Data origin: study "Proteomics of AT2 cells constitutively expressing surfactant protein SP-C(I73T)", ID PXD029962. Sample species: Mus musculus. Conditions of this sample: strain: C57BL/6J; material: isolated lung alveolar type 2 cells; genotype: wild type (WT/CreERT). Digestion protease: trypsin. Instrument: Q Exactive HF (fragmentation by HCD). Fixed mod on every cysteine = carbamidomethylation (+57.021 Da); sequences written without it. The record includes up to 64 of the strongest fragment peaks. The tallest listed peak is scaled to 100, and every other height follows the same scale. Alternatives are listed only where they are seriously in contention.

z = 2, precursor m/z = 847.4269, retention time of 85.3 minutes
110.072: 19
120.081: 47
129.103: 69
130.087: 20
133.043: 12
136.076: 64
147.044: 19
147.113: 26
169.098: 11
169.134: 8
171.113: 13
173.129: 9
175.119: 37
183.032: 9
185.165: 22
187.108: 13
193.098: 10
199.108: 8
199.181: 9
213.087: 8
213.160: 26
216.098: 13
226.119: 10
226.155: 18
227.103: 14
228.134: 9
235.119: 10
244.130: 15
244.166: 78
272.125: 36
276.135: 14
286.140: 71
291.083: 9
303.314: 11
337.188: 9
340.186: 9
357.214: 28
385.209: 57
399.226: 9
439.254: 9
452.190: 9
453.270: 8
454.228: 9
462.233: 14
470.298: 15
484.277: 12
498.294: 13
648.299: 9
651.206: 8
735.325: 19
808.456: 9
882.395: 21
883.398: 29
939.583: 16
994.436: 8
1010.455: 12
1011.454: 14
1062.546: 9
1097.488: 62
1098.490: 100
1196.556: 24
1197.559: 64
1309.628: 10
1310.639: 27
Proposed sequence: IGDVLVSQFSGESAER
Certainty: 0.99
Formula: C72H116N20O27; From protein: A-kinase anchor protein 13 (Akap13, E9Q394); Residues: 2040-2055; Precursor neutral mass: 1692.839 Da; Residues whose order the peaks leave open: I1-G2, G11-E12, S13-E15
Labelled peaks:
  286.140 b3
  1097.488 y10
  385.209 b4
  120.081 Imm-F
  175.119 y1
  272.125 int(GDV)
  357.214 a4
  1196.556 y11
  882.395 y8
  735.325 y7
  470.298 a5
  1011.454 y9 M+1
  462.233 y4
  171.113 b2
  498.294 b5
  1010.455 y9
  648.299 y6